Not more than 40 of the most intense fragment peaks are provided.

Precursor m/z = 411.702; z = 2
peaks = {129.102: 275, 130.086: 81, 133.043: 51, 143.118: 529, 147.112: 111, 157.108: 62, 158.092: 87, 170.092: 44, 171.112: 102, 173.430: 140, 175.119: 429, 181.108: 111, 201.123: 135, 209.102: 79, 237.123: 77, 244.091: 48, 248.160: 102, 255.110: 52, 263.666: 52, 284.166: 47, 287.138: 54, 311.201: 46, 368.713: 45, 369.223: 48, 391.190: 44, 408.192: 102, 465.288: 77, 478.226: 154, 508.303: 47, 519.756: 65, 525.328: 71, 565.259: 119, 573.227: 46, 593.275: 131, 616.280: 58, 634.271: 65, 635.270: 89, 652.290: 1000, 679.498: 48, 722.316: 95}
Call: AVSSSSER
Posterior probability: 0.99
Explained intensity: 53%
Backbone bonds with an ion: 5 of 7
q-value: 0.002
Protein: Phosphatidylinositol-3-phosphate phosphatase MTMR1 (MTMR1, Q13613)
Protein positions: 643-650
Measured neutral mass: 821.389 Da
Residues the ladder does not order: A1-V2, S6-E7
Fragment annotation: y1+ (175.12) | y3+ (391.19) | y4+ (478.23) | y5+ (565.26) | y6+ (652.29) | b2+ (171.11) | y1-H2O+ (157.11) | y1-NH3+ (158.09) | y2-NH3+ (287.14) | y6-NH3+ (635.27) | a2+ (143.12)

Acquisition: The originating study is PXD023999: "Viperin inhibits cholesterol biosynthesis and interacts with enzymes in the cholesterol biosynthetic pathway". The biological material was derived from Homo sapiens. The enzyme used for digestion was trypsin. MS/MS on Orbitrap Fusion, fragmentation by HCD.